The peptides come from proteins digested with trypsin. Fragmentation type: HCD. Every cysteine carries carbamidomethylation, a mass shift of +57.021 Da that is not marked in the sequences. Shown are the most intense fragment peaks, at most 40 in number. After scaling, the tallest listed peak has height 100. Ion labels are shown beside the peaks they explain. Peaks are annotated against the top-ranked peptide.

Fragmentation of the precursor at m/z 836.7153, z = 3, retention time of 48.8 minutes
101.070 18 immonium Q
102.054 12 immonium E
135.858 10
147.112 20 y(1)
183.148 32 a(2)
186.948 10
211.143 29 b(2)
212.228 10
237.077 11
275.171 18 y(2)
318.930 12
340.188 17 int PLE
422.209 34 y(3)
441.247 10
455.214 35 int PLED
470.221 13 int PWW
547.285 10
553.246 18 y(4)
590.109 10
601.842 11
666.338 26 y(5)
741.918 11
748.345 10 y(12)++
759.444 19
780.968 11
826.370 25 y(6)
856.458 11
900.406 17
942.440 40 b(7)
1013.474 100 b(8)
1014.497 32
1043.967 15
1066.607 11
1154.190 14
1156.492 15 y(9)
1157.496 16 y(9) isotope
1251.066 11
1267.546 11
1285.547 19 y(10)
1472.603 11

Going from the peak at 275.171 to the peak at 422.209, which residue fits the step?
Taking the difference yields 147.038, in agreement with methionine (M) with oxidation, residue mass 147.035.

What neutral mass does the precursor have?
2507.124 Da, found by subtracting 1.00728 from the m/z and multiplying the difference by 3.

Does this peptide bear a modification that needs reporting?
Yes (oxidation on M18).

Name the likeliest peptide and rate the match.
LPWWETEAPLEDSQCLMM(+15.99)QK (confidence 98%)

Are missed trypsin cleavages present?
No site was missed.